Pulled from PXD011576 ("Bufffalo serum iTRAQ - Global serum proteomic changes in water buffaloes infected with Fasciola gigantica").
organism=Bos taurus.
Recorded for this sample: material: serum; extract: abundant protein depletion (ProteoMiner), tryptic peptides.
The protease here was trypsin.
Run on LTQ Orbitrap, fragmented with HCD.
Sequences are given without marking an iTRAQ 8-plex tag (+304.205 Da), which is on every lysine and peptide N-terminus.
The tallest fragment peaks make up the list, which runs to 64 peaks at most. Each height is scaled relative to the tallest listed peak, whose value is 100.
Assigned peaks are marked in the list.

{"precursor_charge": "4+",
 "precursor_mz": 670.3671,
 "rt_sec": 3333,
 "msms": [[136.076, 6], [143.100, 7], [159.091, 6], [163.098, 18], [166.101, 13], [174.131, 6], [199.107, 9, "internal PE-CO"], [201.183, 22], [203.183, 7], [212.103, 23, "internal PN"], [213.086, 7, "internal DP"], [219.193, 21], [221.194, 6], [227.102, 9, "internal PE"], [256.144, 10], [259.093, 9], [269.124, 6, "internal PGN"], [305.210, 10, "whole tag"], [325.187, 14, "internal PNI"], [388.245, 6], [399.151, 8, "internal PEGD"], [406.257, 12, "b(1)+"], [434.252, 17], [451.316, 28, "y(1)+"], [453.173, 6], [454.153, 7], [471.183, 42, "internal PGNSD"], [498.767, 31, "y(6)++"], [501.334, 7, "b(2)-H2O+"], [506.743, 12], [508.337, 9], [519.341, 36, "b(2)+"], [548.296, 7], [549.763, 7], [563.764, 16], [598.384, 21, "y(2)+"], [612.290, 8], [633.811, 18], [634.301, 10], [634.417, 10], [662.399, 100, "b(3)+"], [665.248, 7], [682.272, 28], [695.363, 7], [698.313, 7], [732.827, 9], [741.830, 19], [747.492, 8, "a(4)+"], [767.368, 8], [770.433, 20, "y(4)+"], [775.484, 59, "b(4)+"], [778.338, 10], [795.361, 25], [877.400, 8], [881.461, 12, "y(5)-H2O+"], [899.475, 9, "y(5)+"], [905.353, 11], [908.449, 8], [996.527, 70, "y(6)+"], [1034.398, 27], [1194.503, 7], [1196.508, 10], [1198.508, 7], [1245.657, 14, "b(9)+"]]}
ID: TLE(me)IPGNSDPNIIPEGDFK
Confidence in the match: 0.90
Mods: methylation on E3
Calculated monoisotopic mass: 2677.4424 Da
Precursor mass error: -1.2 ppm
Explained intensity: 55%
Bond coverage: 10 of 18
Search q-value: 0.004
Precursor neutral mass: 2677.439 Da
Stretches of unproven order: P5-D9, P10-I13, G16-D17